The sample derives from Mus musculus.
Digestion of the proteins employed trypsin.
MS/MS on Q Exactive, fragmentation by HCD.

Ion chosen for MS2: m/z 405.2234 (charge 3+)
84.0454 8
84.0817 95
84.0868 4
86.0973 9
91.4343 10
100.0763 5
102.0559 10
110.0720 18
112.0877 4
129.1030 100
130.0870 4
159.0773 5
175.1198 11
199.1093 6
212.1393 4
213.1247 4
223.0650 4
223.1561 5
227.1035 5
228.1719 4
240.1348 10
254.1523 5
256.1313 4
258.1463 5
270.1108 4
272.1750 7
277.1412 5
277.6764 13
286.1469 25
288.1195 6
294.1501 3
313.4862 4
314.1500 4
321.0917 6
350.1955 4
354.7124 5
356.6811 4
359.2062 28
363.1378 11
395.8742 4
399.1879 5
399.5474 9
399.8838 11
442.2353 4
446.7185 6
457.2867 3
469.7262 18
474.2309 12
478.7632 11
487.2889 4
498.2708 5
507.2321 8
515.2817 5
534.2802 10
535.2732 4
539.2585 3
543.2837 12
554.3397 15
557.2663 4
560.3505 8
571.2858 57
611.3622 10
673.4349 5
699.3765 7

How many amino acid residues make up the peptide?
11 amino acid residues.

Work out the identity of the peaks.
- 175.1198: y1+ +R
- 272.1750: y2+ +P
- 359.2062: y3+ +S
- 474.2309: y4+ +D
- 571.2858: y5+ +P
- 286.1469: y5++
- 699.3765: y6+ +K
- 350.1955: y6++
- 478.7632: y9++ +SAV
- 543.2837: y10++ +E
- 258.1463: b2+ +KE
- 515.2817: b5+ +SAV
- 277.1412: y5-H2O++
- 534.2802: y10-H2O++
- 240.1348: b2-H2O+
- 399.1879: b4-NH3+
- 487.2889: a5+
- 399.5474: prec-NH3+++
- 270.1108: int. ESA-H2O
- 288.1195: int. ESA
- 84.0454: E-H2O immonium
- 84.0817: K-NH3 immonium
- 102.0559: E immonium
- 112.0877: R-NH3 immonium
- 399.8838: prec-NH3+++ M+1

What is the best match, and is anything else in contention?
KESAVKPDSPR - 99%
Apparently also in the isolation window: TGHGPGPGPGRPK/3 at m/z 405.55, with b2+ 159.0773, y4+ 457.2867, b6+ 507.2321, y5+ 554.3397, y6+ 611.3622